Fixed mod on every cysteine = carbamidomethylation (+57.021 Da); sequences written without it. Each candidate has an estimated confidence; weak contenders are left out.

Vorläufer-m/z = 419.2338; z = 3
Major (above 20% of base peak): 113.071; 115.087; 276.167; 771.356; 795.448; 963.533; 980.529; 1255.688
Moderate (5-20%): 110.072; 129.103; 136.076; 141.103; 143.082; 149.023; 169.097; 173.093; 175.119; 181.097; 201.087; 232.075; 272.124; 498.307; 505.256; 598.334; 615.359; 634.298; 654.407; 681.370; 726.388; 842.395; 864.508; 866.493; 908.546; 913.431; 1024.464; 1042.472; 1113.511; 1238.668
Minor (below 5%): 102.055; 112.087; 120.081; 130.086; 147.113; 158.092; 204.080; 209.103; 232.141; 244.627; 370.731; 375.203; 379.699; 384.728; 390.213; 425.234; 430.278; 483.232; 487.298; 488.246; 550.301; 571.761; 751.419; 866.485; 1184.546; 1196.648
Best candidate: RLLDRNPDTR
Certainty: 0.99
Could also be: none
Modifications: none | Formula: C51H90N20O17 | Mass error: +0.2 ppm | Bond coverage: 6 of 9 | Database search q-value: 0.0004 | Source protein: Rac serine-threonine kinase, putative (Tb06.4M18.630, Q584T1) | Observed mass: 1254.680 Da | Residues whose order the peaks leave open: L2-D4, P7-D8
Interpreted peaks: 112.087: imm R-NH3, 158.092: y_1-NH3, 175.119: y_1, 244.627: y_4 2+, 276.167: y_2, 379.699: y_6 2+, 384.728: b_6 2+, 483.232: DRNP internal, 488.246: y_4, 498.307: b_4, 550.301: y_9 2+, 654.407: b_5, 751.419: b_6-NH3, 980.529: b_8, 1255.688: prec

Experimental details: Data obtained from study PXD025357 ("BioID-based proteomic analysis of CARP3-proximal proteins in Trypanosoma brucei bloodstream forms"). This sample is of Trypanosoma brucei origin. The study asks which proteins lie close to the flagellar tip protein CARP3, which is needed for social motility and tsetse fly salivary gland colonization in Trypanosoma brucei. Sample conditions: material: cells; time: bloodstream form. Digest: trypsin. Which instrument? Q Exactive. Processing: isotope clusters collapsed and converted to charge 1; other peaks left as measured.